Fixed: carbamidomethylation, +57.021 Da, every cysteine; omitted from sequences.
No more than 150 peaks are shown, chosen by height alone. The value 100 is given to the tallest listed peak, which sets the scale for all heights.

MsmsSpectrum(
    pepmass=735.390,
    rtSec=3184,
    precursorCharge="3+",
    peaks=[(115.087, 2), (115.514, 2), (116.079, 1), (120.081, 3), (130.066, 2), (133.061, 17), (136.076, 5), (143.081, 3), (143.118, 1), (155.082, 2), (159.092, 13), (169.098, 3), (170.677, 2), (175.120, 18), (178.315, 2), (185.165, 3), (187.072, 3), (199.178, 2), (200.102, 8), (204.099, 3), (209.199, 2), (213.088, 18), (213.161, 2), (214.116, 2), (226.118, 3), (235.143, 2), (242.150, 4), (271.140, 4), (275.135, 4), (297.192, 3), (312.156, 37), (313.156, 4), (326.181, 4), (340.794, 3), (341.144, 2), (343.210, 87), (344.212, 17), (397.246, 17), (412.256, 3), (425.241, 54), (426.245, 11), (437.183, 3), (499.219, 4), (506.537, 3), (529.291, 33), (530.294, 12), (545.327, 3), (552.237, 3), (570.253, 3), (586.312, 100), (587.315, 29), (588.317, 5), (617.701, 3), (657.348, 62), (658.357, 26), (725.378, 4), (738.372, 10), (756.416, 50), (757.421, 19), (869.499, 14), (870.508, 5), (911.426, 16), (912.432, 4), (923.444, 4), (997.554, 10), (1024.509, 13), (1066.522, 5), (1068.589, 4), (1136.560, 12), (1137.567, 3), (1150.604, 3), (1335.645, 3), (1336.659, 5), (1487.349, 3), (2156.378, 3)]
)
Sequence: PDVLPTDGQAAAAQLVAGWPAR [99%]
Elemental formula: C98H154N28O30 | Matched intensity: 85% | Protein match: Disabled homolog 2-interacting protein (DAB2IP, Q5VWQ8) | Protein positions: 767-788 | Protein's organism: Homo sapiens | Precursor neutral mass: 2203.148 Da | Order not shown by the fragments: P1-D2, P5-D7, G8-Q9, P20-A21
Fragment assignments: y1 = 175.120 | y3 = 343.210 | y4 = 529.291 | y5 = 586.312 | y6 = 657.348 | y7 = 756.416 | y8 = 869.499 | y9 = 997.554 | y10 = 1068.589 | b2 = 213.088 | b3 = 312.156 | b4 = 425.241 | b7 = 738.372 | b9 = 923.444 | b12 = 1136.560 | b14 = 1335.645 | y3-NH3 = 326.181 | y15-NH3++ = 725.378 | a4 = 397.246 | AA-CO internal = 115.087 | AA internal = 143.081 | PA internal = 169.098 | VL-CO internal = 185.165 | QA internal = 200.102 | VL internal = 213.161 | QL internal = 242.150 | QAA internal = 271.140 | AQLV internal = 412.256 | PTDGQ internal = 499.219 | PTDGQA internal = 570.253 | imm. W = 159.092 | b3 isotope = 313.156 | y3 isotope = 344.212 | b4 isotope = 426.245 | y4 isotope = 530.294 | y5 isotope = 587.315 | y5 2nd isotope = 588.317 | y6 isotope = 658.357 | y7 isotope = 757.421 | y8 isotope = 870.508 | b12 isotope = 1137.567 | b14 isotope = 1336.659

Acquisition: Source species: Homo sapiens. Fragmented using HCD.